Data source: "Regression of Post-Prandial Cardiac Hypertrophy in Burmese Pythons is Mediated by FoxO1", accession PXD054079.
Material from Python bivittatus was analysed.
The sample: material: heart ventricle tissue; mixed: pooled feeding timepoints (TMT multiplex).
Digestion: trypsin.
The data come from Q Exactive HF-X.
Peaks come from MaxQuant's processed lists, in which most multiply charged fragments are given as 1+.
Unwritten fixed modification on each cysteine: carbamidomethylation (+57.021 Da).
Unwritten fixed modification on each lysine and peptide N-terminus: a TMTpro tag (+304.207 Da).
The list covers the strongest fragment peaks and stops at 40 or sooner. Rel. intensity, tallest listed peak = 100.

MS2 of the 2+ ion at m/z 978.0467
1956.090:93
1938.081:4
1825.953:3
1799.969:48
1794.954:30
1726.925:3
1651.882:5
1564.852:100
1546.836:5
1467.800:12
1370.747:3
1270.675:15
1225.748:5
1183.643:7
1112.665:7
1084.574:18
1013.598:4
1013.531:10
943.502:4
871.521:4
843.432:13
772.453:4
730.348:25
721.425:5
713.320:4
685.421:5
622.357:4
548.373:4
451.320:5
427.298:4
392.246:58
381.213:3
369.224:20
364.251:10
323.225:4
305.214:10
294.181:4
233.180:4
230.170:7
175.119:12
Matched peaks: y1 +R 175.119; y8 730.348; y9 +L 843.432; y11 +AV 1013.531; y12 +A 1084.574; y13 +V 1183.643; y14 +S 1270.675; b1 +S 392.246; b4 +PPV 685.421; b5 +S 772.453; b6 +V 871.521; b8 +AA 1013.598; b9 +V 1112.665; b10 +L 1225.748; y8-NH3 713.320; y17-NH3 1546.836; a1 364.251; PPV internal 294.181; PPVS internal 381.213; cleaved tag 305.214
Proposed sequence: SPPVSVAAVLPAGGSGER
Assignment confidence: 99%
Chemical formula: C79[13C]7H144N22[15N]2O27; Error: -1.0 ppm; Bond coverage: 9 of 17; Observed mass: 1954.079 Da; Order not fixed by the main ion series: P2-V4, P11-E17